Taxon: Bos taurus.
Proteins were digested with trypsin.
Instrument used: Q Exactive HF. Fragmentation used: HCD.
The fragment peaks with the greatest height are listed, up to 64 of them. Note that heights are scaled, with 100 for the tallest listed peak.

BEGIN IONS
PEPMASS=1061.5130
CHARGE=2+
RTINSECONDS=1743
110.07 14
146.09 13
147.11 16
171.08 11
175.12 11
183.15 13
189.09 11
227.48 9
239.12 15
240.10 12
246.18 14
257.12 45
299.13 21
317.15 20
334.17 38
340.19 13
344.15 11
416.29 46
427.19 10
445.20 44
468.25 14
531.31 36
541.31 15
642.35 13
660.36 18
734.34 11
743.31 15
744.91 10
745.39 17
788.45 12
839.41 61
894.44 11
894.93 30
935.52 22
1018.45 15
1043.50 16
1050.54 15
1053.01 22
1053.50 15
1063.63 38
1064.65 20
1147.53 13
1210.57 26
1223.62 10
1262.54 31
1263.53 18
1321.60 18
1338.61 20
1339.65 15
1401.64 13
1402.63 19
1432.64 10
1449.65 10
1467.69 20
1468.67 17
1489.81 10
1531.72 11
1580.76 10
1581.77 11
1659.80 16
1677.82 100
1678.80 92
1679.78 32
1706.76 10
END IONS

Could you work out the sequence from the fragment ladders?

The neutral mass of the precursor (m/z 1061.5130, 2+) is 2121.011 Da.

With water plus a proton (19.018) as the starting point, the y ladder from the C-terminus reads:
y1 147.11: +128.09 = K
y2 246.18: +99.07 = V
y4 416.29: +170.11 = a gap that fits A + V, or G + L/I (order open)
y5 531.31: +115.02 = a gap consistent with D
y6 660.36: +129.05 = E
y7 788.45: +128.09 = K
y8 935.52: +147.07 = F
y9 1050.54: +115.02 = D
y10 1210.57: +160.03 = C(+57.02)
y11 1338.61: +128.04 = Q
Interval from the last y ion to the full peptide (MH+): 783.41 = an unassigned stretch

b fragments, read from the N-terminus, starting with one proton (1.007):
b2 189.09: +188.08 = a gap that fits S + T (order open)
b3 317.15: +128.06 = Q
b4 445.20: +128.05 = Q

Between the cleavages of b 445.20 and y 1338.61, by the precursor mass: 339.22 = an unassigned stretch

Result: <188.08>QQ<339.22>QC[+57.0215]DFKE<115.02><170.11>VK, incomplete where a mass is shown.

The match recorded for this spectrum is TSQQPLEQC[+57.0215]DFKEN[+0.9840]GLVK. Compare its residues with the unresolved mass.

TS accounts for the 188.08 gap (calc. 188.080).
PLE accounts for the 339.22 gap (calc. 339.179).
N[+0.9840] accounts for the 115.02 gap (calc. 115.027).
GL accounts for the 170.11 gap (calc. 170.106).
Whole peptide: calculated 2121.005 Da, measured 2121.011.

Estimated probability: 0.99
Fragment matches:
m/z 1677.82: y(14)
m/z 839.41: y(14)^2
m/z 416.29: y(4)
m/z 257.12: internal QQ
m/z 445.20: b(4)
m/z 531.31: y(5)
m/z 894.93: y(15)-NH3^2
m/z 1210.57: y(10)
m/z 1053.01: precursor-NH3^2
m/z 935.52: y(8)
m/z 299.13: b(3)-H2O
m/z 317.15: b(3)
m/z 1467.69: y(12)
m/z 1338.61: y(11)
m/z 660.36: y(6)
m/z 1321.60: y(11)-NH3
m/z 1659.80: y(14)-H2O
m/z 147.11: y(1)
m/z 1050.54: y(9)
m/z 246.18: y(2)
m/z 468.25: internal QPLE
m/z 340.19: internal PLE
m/z 642.35: y(6)-H2O
m/z 788.45: y(7)
m/z 171.08: b(2)-H2O
m/z 894.44: b(8)-H2O
m/z 344.15: internal SQQ
m/z 189.09: b(2)
m/z 1581.77: y(13) isotope
m/z 734.34: y(12)^2
m/z 1706.76: b(14)
m/z 1580.76: y(13)
m/z 427.19: b(4)-H2O
m/z 1449.65: y(12)-H2O